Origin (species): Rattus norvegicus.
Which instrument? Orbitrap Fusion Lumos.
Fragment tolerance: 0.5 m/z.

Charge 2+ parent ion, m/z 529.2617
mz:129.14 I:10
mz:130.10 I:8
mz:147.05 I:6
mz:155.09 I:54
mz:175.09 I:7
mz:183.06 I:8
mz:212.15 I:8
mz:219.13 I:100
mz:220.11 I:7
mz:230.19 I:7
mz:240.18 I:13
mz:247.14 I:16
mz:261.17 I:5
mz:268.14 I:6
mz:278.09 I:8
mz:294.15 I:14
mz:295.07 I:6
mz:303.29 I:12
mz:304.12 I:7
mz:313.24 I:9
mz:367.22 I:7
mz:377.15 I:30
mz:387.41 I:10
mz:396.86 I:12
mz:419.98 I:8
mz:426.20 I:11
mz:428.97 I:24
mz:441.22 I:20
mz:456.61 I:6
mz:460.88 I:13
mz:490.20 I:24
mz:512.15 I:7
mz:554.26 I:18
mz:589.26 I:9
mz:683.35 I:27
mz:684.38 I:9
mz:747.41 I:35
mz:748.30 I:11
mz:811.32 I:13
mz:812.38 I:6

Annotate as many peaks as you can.
- a(2), 219.13
- y(3), 441.22
- y(4), 554.26
- b(2), 247.14
- y(2), 294.15
- y(7), 811.32
- y(1)-H2O, 129.14
- y(4)++, 278.09
- b(3), 304.12
- y(1), 147.05
- y(7) iso1, 812.38

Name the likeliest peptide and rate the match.
M(ox)VGTVIM(ox)M(ox)K (confident)

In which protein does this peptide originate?
Visinin-like protein 1 (Vsnl1, P62762), residues 131 to 139.